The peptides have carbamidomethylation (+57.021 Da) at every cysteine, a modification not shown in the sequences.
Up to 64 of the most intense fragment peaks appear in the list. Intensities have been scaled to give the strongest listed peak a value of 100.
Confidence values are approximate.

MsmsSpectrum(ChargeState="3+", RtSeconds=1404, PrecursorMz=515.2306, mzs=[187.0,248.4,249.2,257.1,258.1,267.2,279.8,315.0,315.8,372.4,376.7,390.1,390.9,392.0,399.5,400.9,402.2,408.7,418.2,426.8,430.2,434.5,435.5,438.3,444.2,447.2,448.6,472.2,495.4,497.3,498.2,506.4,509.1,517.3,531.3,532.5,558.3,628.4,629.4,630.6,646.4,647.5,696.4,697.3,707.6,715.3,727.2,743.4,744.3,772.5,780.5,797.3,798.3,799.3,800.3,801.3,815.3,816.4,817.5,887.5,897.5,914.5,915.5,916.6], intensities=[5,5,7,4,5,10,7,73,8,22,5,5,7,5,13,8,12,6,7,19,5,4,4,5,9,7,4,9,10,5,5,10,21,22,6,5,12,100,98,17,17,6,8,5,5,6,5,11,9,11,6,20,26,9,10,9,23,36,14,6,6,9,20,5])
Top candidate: HEYQAN(deam)GPEDLNR (prob. 90%)
Elemental formula: C64H94N20O25
From protein: Destrin (Dstn, Q9R0P5)
Protein's organism: Mus musculus
Precursor neutral mass: 1542.670 Da
Stretches of unproven order: H1-E2, D10-L11, N12-R13
Annotated peaks:
517.3	y4
646.4	y5
743.4	y6
372.4	y6^2+
800.3	y7
400.9	y7^2+
915.5	y8
267.2	b2
430.2	b3
558.3	b4
279.8	b4^2+
315.0	b5^2+
628.4	b11^2+
897.5	y8-H2O
249.2	b2-H2O
402.2	y3 or a3
647.5	y5 iso1
916.6	y8 iso1

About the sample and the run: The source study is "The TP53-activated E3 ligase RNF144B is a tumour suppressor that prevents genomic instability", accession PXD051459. The sample comes from Mus musculus. The proteins underwent trypsin digestion. Setup: Orbitrap Eclipse, HCD. The fragment scans are low resolution (about ±0.5 m/z).